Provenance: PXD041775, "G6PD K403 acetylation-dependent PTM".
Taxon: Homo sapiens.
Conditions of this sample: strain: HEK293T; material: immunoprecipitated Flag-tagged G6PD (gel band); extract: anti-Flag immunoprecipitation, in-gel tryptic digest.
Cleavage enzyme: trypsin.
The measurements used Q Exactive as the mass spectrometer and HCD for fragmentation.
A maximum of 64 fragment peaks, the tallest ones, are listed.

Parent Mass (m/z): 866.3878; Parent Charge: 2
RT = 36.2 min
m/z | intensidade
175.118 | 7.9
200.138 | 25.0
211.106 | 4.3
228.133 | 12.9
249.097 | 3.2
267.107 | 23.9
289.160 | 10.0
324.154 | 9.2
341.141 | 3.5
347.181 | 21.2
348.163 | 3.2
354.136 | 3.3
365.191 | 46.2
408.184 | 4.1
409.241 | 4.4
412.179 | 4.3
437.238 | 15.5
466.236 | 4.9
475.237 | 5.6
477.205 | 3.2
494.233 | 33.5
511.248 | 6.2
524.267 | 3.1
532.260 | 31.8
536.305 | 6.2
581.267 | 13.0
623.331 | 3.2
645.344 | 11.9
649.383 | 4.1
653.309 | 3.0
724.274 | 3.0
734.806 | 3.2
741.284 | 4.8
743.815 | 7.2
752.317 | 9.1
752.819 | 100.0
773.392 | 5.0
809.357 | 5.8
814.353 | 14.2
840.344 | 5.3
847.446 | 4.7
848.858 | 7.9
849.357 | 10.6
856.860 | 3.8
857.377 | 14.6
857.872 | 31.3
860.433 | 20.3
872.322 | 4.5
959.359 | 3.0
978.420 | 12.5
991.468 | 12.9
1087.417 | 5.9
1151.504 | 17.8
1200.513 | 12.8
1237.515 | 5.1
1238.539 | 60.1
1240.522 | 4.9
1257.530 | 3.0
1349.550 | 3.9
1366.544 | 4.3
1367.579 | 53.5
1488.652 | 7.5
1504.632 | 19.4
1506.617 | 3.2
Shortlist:
1) NIHESC[+57.0215]MSQIGWNR (0.99)
Elemental formula: C71H110N24O23S2 | Mass error: -0.4 ppm | Bonds covered: 13 of 13 | Protein match: Glucose-6-phosphate 1-dehydrogenase (G6PD, P11413) | Position in protein: 153-166 | Protein's organism: Homo sapiens | Neutral mass: 1730.761 Da | Order not shown by the fragments: none
Annotated peaks: 175.118 y1; 200.138 a2; 211.106 b2-NH3; 228.133 b2; 249.097 internal HE-H2O; 267.107 internal HE; 289.160 y2; 347.181 b3-H2O; 348.163 b3-NH3; 354.136 internal HES; 365.191 b3; 466.236 a4; 475.237 y3; 477.205 b4-NH3; 494.233 b4; 532.260 y4; 581.267 b5; 645.344 y5; 724.274 b6-NH3; 741.284 b6; 743.815 y12-H2O++; 752.819 y12++; 773.392 y6; 809.357 y13++; 857.377 prec-H2O++; 857.872 prec-NH3++; 860.433 y7; 872.322 b7; 959.359 b8; 991.468 y8; 1087.417 b9; 1151.504 y9; 1200.513 b10; 1238.539 y10; 1257.530 b11; 1349.550 y11-H2O; 1367.579 y11; 1504.632 y12